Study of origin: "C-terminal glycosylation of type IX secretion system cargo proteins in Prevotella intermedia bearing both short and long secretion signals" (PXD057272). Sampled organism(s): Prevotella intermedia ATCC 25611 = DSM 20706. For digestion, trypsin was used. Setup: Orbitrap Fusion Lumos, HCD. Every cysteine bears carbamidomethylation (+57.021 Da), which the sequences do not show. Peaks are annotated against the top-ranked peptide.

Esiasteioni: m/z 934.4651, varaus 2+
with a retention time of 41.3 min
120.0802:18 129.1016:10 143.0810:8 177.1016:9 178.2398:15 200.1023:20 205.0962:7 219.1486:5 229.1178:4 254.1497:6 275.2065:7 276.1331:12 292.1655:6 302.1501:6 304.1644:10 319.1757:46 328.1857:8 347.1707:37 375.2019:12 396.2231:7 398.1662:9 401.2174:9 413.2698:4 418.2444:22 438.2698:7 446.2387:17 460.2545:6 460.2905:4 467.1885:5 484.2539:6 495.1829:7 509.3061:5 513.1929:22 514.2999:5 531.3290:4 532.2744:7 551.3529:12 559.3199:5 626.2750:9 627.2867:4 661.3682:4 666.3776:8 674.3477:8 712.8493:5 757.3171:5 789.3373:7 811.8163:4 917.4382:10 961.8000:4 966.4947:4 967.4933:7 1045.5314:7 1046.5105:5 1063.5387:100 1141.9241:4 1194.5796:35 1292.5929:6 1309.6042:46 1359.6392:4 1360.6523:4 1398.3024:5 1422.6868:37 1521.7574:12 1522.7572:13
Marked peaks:
275.2065: y2
438.2698: y3
551.3529: y4
666.3776: y5
966.4947: y8
1063.5387: y9
532.2744: y9++
1194.5796: y10
1309.6042: y11
1422.6868: y12
1521.7574: y13
143.0810: b2
200.1023: b3
347.1707: b4
446.2387: b5
559.3199: b6
674.3477: b7
129.1016: y1-H2O
1045.5314: y9-H2O
1046.5105: y9-NH3
319.1757: a4
418.2444: a5
531.3290: a6
177.1016: int. GF-CO
205.0962: int. GF
229.1178: int. LD
276.1331: int. AGF
292.1655: int. YK
304.1644: int. GFV
328.1857: int. VLD
375.2019: int. AGFV
398.1662: int. PGNE
513.1929: int. PGNED
626.2750: int. PGNEDI
120.0802: imm(F)
1522.7572: y13 13C
Candidate sequences:
1. AAGFVLDMPGNEDIYKK, probability 0.99
PTMs: none | Mass error: -1.6 ppm | Matched intensity: 79% | Bonds covered: 12 of 16 | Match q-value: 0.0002 | Measured neutral mass: 1866.916 Da | Order not shown by the fragments: G10-E12